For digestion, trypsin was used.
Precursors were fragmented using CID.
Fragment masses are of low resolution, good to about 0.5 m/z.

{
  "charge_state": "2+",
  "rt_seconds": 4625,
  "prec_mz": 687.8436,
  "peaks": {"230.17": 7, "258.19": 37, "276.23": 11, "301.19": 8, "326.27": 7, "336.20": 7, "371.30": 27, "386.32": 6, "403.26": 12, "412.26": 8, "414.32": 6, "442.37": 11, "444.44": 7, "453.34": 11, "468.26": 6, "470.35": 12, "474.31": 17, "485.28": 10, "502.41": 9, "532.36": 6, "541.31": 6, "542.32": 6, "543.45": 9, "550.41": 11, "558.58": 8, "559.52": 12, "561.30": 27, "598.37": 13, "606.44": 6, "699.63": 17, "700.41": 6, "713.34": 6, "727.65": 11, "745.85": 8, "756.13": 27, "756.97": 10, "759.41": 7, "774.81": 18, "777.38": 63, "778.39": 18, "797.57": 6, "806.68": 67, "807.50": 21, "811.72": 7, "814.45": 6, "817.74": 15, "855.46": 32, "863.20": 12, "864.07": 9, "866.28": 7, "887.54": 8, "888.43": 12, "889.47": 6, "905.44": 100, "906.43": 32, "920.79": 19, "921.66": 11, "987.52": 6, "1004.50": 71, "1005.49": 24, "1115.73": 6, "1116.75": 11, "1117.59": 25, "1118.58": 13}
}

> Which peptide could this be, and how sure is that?
WAIVQDTSANNR [high]

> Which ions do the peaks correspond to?
230.17: a2; 258.19: b2; 371.30: b3; 386.32: y3-NH3; 403.26: y3; 442.37: a4; 453.34: y8++; 470.35: b4; 474.31: y4; 559.52: y10++; 561.30: y5; 598.37: b5; 713.34: b6; 759.41: y7-H2O; 777.38: y7; 778.39: y7 iso1; 814.45: b7; 888.43: y8-NH3; 889.47: y8-NH3 iso1; 905.44: y8; 906.43: y8 iso1; 987.52: y9-NH3; 1004.50: y9; 1005.49: y9 iso1; 1117.59: y10; 1118.58: y10 iso1

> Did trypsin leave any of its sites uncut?
Count: 0.

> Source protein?
Peptidase S74 domain-containing protein (Bd2088, Q6MLC4, Bdellovibrio bacteriovorus), residues 898 to 909.

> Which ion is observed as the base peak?
m/z 905.44 represents y8, namely the last 8 residues (QDTSANNR), charge 1+.

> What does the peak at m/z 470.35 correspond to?
Peak at m/z 470.35, assigned b4: the first 4 residues (WAIV), charge 1+.